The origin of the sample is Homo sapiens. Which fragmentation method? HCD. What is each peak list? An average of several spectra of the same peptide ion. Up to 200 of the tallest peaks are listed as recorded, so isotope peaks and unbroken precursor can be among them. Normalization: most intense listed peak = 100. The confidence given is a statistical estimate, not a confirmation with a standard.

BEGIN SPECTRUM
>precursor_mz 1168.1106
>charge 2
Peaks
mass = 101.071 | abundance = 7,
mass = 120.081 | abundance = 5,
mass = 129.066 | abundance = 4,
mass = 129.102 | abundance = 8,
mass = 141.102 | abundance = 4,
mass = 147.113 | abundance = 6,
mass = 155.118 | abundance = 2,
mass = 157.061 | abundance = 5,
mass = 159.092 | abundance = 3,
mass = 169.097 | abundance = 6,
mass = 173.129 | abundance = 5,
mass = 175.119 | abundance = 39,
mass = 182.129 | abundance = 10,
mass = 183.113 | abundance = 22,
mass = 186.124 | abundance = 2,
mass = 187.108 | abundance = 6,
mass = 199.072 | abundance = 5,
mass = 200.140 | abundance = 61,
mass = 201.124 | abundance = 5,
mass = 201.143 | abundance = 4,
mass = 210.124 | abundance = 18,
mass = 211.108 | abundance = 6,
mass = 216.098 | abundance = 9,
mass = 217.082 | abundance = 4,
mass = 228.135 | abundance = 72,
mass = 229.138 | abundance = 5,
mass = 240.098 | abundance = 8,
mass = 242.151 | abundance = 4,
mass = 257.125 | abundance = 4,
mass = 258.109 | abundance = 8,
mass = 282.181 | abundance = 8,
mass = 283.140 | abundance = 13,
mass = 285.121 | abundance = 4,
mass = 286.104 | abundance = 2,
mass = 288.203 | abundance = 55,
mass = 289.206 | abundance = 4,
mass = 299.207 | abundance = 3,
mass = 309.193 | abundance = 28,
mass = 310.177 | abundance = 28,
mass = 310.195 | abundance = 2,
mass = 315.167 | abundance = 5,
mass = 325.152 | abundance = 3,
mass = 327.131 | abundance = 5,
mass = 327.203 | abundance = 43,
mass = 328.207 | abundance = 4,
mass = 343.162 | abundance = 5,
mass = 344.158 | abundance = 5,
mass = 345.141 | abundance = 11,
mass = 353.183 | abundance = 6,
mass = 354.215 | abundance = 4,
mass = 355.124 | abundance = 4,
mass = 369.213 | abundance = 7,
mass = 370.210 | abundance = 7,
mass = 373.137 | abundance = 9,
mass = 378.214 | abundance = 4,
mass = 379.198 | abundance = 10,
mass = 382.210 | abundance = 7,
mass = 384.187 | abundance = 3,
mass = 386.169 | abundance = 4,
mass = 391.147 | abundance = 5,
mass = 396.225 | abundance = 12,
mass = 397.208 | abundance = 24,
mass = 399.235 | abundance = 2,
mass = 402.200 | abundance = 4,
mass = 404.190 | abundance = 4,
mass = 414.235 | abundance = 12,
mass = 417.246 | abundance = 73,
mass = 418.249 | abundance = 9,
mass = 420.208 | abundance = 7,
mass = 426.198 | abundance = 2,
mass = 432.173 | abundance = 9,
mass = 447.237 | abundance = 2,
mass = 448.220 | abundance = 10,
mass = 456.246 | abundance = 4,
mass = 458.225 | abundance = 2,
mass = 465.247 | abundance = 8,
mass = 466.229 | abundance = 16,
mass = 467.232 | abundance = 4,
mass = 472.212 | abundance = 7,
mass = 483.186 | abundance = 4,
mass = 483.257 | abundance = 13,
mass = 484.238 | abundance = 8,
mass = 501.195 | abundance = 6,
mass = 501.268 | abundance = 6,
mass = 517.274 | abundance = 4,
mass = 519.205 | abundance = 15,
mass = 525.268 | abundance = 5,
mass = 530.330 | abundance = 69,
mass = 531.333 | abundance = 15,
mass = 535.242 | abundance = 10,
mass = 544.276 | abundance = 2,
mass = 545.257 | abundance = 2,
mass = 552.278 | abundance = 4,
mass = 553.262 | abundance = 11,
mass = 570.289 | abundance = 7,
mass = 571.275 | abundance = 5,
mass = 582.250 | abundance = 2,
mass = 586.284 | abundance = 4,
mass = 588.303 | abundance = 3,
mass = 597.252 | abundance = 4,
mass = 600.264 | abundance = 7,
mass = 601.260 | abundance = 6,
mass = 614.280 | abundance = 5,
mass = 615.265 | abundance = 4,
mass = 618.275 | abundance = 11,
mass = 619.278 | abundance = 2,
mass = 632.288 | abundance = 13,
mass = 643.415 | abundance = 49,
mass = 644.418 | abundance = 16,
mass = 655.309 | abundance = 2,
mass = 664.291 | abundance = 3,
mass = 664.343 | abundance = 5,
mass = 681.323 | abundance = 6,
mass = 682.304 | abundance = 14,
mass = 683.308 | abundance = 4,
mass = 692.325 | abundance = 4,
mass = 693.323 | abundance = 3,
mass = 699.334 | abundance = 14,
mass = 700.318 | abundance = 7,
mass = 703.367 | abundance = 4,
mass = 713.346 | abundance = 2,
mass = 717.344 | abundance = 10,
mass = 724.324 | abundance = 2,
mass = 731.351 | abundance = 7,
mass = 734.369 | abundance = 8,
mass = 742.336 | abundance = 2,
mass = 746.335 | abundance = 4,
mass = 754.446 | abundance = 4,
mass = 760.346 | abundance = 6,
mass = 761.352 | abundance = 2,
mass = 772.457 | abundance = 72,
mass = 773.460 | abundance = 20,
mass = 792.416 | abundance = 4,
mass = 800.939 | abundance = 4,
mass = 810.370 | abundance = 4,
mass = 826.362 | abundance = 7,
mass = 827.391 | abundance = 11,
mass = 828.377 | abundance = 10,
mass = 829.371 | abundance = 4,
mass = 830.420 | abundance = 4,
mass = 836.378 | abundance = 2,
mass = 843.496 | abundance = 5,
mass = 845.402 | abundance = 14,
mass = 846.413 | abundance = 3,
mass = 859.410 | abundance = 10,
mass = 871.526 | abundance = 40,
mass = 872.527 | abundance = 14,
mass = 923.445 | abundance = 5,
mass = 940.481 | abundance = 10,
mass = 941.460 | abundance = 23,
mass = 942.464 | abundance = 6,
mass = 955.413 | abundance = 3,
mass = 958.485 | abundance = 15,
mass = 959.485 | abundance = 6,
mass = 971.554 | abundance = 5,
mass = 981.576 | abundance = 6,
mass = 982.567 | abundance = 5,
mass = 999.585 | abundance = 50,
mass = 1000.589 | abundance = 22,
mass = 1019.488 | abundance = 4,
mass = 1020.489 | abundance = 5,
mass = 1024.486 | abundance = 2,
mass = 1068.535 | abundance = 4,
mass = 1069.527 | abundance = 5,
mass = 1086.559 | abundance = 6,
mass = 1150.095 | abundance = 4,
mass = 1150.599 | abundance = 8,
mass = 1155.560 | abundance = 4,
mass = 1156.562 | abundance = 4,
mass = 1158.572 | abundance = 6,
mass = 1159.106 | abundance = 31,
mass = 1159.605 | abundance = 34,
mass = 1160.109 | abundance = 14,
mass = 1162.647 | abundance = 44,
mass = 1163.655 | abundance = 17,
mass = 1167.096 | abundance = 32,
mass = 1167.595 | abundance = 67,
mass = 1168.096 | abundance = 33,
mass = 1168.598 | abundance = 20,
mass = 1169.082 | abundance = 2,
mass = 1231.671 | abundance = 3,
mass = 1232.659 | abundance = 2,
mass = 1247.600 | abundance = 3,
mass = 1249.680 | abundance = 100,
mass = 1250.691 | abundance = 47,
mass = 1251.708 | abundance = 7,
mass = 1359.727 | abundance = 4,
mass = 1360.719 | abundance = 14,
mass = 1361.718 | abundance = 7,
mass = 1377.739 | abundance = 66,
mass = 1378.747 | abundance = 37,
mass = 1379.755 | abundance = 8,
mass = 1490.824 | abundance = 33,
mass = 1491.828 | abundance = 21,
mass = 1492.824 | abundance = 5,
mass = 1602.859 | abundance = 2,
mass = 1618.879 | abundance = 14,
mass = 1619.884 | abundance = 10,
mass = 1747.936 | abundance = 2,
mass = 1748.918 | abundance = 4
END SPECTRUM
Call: QVVSSSEQLQSYQVEIIELR
ID confidence: confident
Modifications: none
Monoisotopic mass: 2334.2067 Da
Matched intensity: 71%
Bonds covered: 18 of 19
Residues whose order the peaks leave open: Q1-V2
Ion assignments:
101.071	a1
169.097	int(VS-H2O)
175.119	y1
187.108	int(VS)
199.072	int(SE-H2O)
200.140	a2
201.143	a2+i
210.124	b2-H2O
211.108	b2-NH3
216.098	int(QS)
217.082	int(SE)
228.135	b2
229.138	b2+i
240.098	int(EQ-H2O)
242.151	int(QL)
258.109	int(EQ)
288.203	y2
289.206	y2+i
299.207	a3
309.193	b3-H2O
310.177	b3-NH3
310.195	b3-H2O+i
327.131	int(SEQ-H2O)
327.203	b3
328.207	b3+i
345.141	int(SEQ)
370.210	int(QLQ)
391.147	int(SSSE)
396.225	b4-H2O
397.208	b4-NH3
399.235	y3-H2O
414.235	b4
417.246	y3
418.249	y3+i
432.173	int(SSEQ)
458.225	int(SEQL)
483.257	b5-H2O
484.238	b5-NH3
501.268	b5
530.330	y4
531.333	y4+i
570.289	b6-H2O
571.275	b6-NH3
588.303	b6
643.415	y5
644.418	y5+i
699.334	b7-H2O
700.318	b7-NH3
717.344	b7
754.446	y6-H2O
772.457	y6
773.460	y6+i
800.939	y13-H2O(2+)
827.391	b8-H2O
828.377	b8-NH3
829.371	b8-NH3+i
845.402	b8
846.413	b8+i
871.526	y7
872.527	y7+i
940.481	b9-H2O
941.460	b9-NH3
942.464	b9-NH3+i
958.485	b9
959.485	b9+i
981.576	y8-H2O
982.567	y8-NH3
999.585	y8
1000.589	y8+i
1068.535	b10-H2O
1069.527	b10-NH3
1155.560	b11-H2O
1156.562	b11-H2O+i
1159.106	parent-H2O(2+)
1159.605	parent-H2O(2+)+i
1160.109	parent-H2O(2+)+2i
1162.647	y9
1163.655	y9+i
1231.671	y10-H2O
1232.659	y10-NH3
1249.680	y10
1250.691	y10+i
1251.708	y10+2i
1359.727	y11-H2O
1360.719	y11-NH3
1361.718	y11-NH3+i
1377.739	y11
1378.747	y11+i
1379.755	y11+2i
1490.824	y12
1491.828	y12+i
1492.824	y12+2i
1618.879	y13
1619.884	y13+i
1747.936	y14
1748.918	y14+i